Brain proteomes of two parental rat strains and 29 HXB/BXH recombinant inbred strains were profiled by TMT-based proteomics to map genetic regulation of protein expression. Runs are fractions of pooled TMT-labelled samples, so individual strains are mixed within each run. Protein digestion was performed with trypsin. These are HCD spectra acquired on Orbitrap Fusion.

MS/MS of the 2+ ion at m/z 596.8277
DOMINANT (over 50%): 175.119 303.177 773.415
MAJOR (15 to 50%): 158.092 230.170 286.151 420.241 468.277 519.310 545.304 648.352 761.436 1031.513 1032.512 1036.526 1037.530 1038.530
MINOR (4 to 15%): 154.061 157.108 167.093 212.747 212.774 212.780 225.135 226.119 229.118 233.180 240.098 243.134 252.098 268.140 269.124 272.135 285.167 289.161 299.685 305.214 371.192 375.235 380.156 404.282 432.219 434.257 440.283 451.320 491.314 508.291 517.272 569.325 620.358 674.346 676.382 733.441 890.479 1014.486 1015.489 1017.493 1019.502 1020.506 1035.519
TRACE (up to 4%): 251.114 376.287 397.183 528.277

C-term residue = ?
Arginine, symbol R.

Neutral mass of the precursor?
The neutral mass is 1191.641 Da, from (m/z − 1.00728) × 2.

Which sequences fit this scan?
#1 [TMTpro]-DVELEQR 0.99

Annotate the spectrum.
303.177 -> y2, 773.415 -> y6, 175.119 -> y1, 648.352 -> b3, 420.241 -> b1, 545.304 -> y4, 286.151 -> y2-NH3, 519.310 -> b2, 158.092 -> y1-NH3, 761.436 -> b4, 305.214 -> tag ion, 890.479 -> b5, 620.358 -> a3, 243.134 -> EL internal, 285.167 -> y2-H2O, 229.118 -> VE internal, 733.441 -> a4, 371.192 -> LEQ internal, 491.314 -> a2, 157.108 -> y1-H2O, 432.219 -> y3, 674.346 -> y5, 528.277 -> y4-NH3